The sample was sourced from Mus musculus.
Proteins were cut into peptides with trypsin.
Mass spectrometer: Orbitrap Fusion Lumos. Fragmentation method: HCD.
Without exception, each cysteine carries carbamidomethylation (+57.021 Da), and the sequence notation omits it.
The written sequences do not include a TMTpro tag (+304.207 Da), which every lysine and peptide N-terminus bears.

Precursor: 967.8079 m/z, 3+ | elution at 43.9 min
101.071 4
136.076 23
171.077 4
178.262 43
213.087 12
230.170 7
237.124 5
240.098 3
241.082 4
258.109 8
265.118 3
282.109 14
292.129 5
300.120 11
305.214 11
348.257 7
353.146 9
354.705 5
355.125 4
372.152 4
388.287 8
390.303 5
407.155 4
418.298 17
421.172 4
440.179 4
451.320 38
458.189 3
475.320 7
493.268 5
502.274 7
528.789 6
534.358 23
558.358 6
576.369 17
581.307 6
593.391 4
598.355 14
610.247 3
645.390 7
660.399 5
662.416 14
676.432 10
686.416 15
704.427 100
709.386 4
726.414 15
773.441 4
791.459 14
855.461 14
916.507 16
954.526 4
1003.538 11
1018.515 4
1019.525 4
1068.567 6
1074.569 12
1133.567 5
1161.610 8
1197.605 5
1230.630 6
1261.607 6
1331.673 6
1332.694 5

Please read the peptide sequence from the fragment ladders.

Precursor: m/z 967.8079; charge: 3+; neutral mass: 2900.402 Da.

y series, read from the C-terminus, beginning at water plus a proton (19.018):
y1 451.320: +432.302 = K(+304.21)
y2 598.355: +147.035 = M(+15.99)
y3 726.414: +128.059 = Q
y4 855.461: +129.047 = E
y5 1018.515: +163.054 = Y
y7 1261.607: +243.092 = a gap that could be D + Q, or E + N, or G + W
MH+ minus the last y ion: 1639.80 = a stretch that the mass alone does not identify

b series read N-terminus first; origin at a proton (1.007):
b1 418.298: +417.291 = L/I with the terminal +304.21
b2 475.320: +57.022 = G
b3 576.369: +101.049 = T
b4 704.427: +128.058 = Q
b6 916.507: +212.080 = a gap that could be D + P
b7 1003.538: +87.031 = S
b8 1074.569: +71.031 = A
b9 1161.610: +87.041 = S

Across the two ladders, b 1161.610 to the complement of y 1261.607: 479.20 = a stretch that the mass alone does not identify

From these steps alone: LGTQ[gap 212.080]SAS[gap 479.20][gap 243.092]YEQM[Oxidation]K. L stands for leucine or isoleucine, which have the same mass.

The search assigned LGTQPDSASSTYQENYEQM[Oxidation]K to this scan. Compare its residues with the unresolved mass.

212.080: PD, 212.080 by calculation
479.20: STYQ, 479.202 by calculation
243.092: EN, 243.086 by calculation
Peptide mass: 2900.400 Da (calculated).

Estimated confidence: 99%
What each peak is: imm(Q) (101.071); imm(Y) (136.076); int(PD) (213.087); int(TY-28) (237.124); int(QE-18) (240.098); int(QE) (258.109); int(TY) (265.118); int(PDS-18) (282.109); int(YQ) (292.129); int(PDS) (300.120); cleaved tag (305.214); int(QEN) (372.152); a1 (390.303); int(ENY) (407.155); b1 (418.298); int(YQE) (421.172); y1 (451.320); int(PDSAS) (458.189); b2 (475.320); y2-64 (534.358); b3-18 (558.358); b3 (576.369); y2 (598.355); y3-64 (662.416); a4 (676.432); b4-18 (686.416); b4 (704.427); y3-17 (709.386); y3 (726.414); y4-64 (791.459); y4 (855.461); b6 (916.507); y5-64 (954.526); b7 (1003.538); y5 (1018.515); y5 M+1 (1019.525); y6-64 (1068.567); b8 (1074.569); b9 (1161.610); y7-64 (1197.605); b10-18 (1230.630); y7 (1261.607); b11-18 (1331.673)